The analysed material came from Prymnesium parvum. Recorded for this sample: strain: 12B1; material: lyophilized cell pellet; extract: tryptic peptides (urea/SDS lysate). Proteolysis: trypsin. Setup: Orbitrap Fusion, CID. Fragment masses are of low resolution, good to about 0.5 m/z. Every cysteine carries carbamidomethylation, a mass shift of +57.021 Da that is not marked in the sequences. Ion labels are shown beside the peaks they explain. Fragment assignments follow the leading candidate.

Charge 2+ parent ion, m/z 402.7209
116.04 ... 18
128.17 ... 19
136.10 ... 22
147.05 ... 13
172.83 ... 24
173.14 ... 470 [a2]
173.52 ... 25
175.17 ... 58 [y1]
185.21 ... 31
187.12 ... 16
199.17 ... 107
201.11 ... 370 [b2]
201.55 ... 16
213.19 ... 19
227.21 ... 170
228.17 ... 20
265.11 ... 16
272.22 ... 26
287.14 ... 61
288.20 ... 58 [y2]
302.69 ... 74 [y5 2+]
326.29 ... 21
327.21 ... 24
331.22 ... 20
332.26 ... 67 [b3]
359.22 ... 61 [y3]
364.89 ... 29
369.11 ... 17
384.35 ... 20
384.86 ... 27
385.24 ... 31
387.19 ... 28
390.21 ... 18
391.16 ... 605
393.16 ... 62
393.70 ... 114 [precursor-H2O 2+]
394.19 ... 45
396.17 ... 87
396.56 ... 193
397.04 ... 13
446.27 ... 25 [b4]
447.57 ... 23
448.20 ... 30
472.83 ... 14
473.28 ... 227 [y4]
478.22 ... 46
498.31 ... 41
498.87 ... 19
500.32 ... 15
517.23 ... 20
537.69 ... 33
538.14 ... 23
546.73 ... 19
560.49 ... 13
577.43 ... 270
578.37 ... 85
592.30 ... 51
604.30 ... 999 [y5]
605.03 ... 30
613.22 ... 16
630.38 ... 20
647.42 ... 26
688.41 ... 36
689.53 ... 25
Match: SLMNALR (0.99)
Modifications: none
Formula: C33H61N11O10S
Theoretical neutral mass: 803.4324 Da
Share of listed intensity explained: 48%
Bonds covered: 5 of 6
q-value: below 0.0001
Protein: Band 7 domain-containing protein (AB1Y20_005314, A0AB34J5H4)
Residues: 434-440
Organism: Prymnesium parvum
Order taken from the database: S1-L2